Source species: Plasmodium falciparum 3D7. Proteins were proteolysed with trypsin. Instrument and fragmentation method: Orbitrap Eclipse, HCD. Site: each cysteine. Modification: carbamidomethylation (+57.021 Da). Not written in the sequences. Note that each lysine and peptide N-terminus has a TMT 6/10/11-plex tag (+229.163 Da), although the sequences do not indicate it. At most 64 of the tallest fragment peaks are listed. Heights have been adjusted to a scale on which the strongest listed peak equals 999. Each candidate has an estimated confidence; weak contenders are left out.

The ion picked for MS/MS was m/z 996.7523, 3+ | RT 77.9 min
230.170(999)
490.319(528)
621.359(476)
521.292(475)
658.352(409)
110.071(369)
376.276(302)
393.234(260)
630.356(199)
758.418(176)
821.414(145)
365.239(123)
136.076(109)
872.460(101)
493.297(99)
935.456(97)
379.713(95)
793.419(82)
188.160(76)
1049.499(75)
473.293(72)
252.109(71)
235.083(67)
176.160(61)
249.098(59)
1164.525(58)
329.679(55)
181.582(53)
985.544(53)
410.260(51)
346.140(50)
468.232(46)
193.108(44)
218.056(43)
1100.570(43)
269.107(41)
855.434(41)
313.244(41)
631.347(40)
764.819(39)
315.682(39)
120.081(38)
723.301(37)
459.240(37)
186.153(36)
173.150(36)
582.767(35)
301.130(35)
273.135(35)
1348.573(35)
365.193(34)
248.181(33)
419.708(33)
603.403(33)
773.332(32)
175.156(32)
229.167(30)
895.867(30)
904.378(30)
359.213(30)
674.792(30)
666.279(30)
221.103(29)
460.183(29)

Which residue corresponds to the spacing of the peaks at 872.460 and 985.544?
Observed difference: 113.084. Matching residue: leucine or isoleucine (L/I). Residue mass: 113.084.

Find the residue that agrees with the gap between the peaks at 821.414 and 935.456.
The gap equals 114.042 and corresponds to asparagine (N), which has a residue mass of 114.043.

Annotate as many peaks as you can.
y1 (376.28) | y2 (490.32) | y3 (621.36) | y4 (758.42) | y4^2+ (379.71) | y5 (872.46) | y6 (985.54) | y7 (1100.57) | b1 (393.23) | b2 (521.29) | b3 (658.35) | b3^2+ (329.68) | b4 (821.41) | b5 (935.46) | b5^2+ (468.23) | b6 (1049.50) | b7 (1164.53) | b7^2+ (582.77) | y2-NH3 (473.29) | y5-NH3 (855.43) | b9-H3PO4 (1348.57) | b9-H3PO4^2+ (674.79) | a1 (365.24) | a2 (493.30) | a3 (630.36) | a4 (793.42) | internal NH (252.11) | internal HM (269.11) | internal HY-CO (273.14) | internal HY (301.13) | internal LNH (365.19) | H immonium (110.07) | F immonium (120.08) | Y immonium (136.08) | tag ion (230.17)

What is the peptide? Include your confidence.
YQHYNNDS[+79.9663]DNT[+79.9663]FDLNHMNK
Reliability: confident, 99%